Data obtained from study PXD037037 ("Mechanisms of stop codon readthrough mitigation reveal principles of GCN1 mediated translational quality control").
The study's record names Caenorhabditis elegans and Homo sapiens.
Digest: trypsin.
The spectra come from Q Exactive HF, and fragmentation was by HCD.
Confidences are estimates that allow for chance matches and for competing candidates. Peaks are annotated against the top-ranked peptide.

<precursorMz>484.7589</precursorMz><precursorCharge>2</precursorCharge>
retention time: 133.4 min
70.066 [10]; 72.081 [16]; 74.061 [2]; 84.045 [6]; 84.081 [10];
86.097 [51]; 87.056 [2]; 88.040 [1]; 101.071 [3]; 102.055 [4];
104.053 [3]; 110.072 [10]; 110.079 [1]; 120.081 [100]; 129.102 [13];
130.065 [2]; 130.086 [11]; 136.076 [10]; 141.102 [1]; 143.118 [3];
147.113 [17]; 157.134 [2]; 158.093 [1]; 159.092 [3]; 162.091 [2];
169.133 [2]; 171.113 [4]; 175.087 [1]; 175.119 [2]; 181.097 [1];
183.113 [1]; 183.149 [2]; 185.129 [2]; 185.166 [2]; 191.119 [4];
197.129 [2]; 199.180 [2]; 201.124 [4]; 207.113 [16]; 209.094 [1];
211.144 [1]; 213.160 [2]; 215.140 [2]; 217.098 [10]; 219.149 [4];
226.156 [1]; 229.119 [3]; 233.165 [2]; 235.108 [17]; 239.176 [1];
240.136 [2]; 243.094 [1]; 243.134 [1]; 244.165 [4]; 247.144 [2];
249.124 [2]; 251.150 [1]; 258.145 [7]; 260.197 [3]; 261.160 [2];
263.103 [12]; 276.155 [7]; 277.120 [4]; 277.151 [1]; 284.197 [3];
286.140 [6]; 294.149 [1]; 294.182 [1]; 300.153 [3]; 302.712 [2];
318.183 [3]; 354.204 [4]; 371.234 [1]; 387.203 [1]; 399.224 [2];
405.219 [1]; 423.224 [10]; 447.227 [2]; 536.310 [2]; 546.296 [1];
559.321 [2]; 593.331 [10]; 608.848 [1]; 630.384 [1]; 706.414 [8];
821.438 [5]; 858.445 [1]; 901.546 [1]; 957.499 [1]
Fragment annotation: 147.11 (y1 +K), 276.16 (y2 +E), 423.22 (y3 +F), 536.31 (y4 +L), 593.33 (y5 +G), 706.41 (y6 +L), 821.44 (y7 +D), 263.10 (b2 +FD), 546.30 (b5 +LGL), 129.10 (y1-H2O), 130.09 (y1-NH3), 258.15 (y2-H2O), 235.11 (a2), 143.12 (int LG-CO), 171.11 (int LG), 201.12 (int DL-CO), 229.12 (int DL), 233.17 (int LF-CO), 249.12 (int FE-CO), 261.16 (int LF), 277.12 (int FE), 284.20 (int LGL), 286.14 (int DLG), 318.18 (int GLF), 399.22 (int DLGL), 447.23 (int GLFE), 84.05 (imm. E-H2O), 84.08 (imm. K-NH3), 86.10 (imm. L/I), 88.04 (imm. D), 102.06 (imm. E), 120.08 (imm. F)
Rank 1: FDLGLFEK, probability 0.99
Modifications: none; Formula: C47H69N9O13; Calculated monoisotopic mass: 967.5015 Da; Mass error: +1.8 ppm; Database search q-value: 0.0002; Protein: Probable sodium/potassium-transporting ATPase subunit beta-3 (nkb-3, Q9XUY5); Residues: 163-170; Protein's organism: Caenorhabditis elegans; Precursor neutral mass: 967.503 Da